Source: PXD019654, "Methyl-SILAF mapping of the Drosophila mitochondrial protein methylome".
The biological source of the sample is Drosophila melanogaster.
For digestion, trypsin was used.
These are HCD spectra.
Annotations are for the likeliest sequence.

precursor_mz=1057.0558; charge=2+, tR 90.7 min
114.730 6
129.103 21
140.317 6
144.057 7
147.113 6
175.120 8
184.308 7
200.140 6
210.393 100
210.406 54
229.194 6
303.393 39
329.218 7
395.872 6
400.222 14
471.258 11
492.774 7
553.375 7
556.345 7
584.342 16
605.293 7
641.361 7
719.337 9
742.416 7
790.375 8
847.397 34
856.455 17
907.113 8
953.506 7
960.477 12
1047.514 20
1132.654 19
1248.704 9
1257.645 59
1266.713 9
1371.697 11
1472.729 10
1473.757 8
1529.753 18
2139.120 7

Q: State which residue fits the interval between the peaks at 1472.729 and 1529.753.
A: That is a gap of 57.024, so it matches glycine (G) (residue mass 57.021).

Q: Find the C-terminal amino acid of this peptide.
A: That is lysine (K).

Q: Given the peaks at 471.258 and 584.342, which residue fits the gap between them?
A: The gap equals 113.084 and corresponds to leucine or isoleucine (L/I), which has a residue mass of 113.084.

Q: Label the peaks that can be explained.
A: 129.103 y1-H2O | 147.113 y1 | 200.140 b2 | 400.222 b4 | 471.258 b5 | 556.345 a6 | 584.342 b6 | 605.293 y6 | 641.361 b7 | 719.337 y7 | 742.416 b8 | 790.375 y8 | 847.397 y9 | 856.455 b9 | 953.506 b10 | 960.477 y10 | 1047.514 y11 | 1248.704 b13-H2O | 1257.645 y13 | 1266.713 b13 | 1371.697 y14 | 1472.729 y15 | 1529.753 y16

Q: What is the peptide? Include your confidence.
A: AKEAALGTNPLSLGANATNGDK, very strong

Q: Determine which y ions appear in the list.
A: y1, y6, y7, y8, y9, y10, y11, y13, y14, y15 and y16.

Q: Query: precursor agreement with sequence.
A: Theoretical m/z = 1057.0478, thus error = +7.5 ppm.